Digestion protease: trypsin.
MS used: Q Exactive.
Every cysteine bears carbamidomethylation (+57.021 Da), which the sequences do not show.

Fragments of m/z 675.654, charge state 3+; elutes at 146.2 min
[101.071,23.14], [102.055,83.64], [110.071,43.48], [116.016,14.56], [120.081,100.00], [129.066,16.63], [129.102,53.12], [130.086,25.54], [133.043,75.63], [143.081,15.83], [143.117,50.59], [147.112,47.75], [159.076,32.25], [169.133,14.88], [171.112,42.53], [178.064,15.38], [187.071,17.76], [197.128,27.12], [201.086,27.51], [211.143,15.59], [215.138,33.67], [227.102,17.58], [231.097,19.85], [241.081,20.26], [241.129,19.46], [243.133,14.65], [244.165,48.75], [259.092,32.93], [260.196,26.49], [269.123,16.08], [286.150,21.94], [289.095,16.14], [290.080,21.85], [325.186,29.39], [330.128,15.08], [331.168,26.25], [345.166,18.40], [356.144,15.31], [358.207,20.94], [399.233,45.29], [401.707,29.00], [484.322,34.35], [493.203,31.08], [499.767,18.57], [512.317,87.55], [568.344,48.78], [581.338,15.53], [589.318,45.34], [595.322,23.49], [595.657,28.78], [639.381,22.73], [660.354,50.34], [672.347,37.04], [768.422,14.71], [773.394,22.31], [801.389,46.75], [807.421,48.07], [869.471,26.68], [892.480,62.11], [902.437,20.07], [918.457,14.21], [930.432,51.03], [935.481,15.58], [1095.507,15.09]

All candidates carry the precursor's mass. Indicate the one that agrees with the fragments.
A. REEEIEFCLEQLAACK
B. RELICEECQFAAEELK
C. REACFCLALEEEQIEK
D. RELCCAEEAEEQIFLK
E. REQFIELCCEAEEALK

Option: B; peptide: RELICEECQFAAEELK. Counting the matched b and y ions gives 2 for A, 13 for B, 2 for C, 4 for D and 5 for E.

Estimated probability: 99%
Fragment annotation: 147.112 (y1 +K) | 260.196 (y2 +L) | 589.318 (y5 +AEE) | 660.354 (y6 +A) | 807.421 (y7 +F) | 935.481 (y8 +Q) | 1095.507 (y9 +C) | 286.150 (b2 +RE) | 399.233 (b3 +L) | 512.317 (b4 +I) | 672.347 (b5 +C) | 801.389 (b6 +E) | 930.432 (b7 +E) | 129.102 (y1-H2O) | 130.086 (y1-NH3) | 918.457 (y8-NH3) | 269.123 (b2-NH3) | 484.322 (a4) | 773.394 (a6) | 902.437 (a7) | 330.128 (int(AEE)) | 101.071 (imm. Q) | 102.055 (imm. E) | 120.081 (imm. F) | 133.043 (imm. C(cam))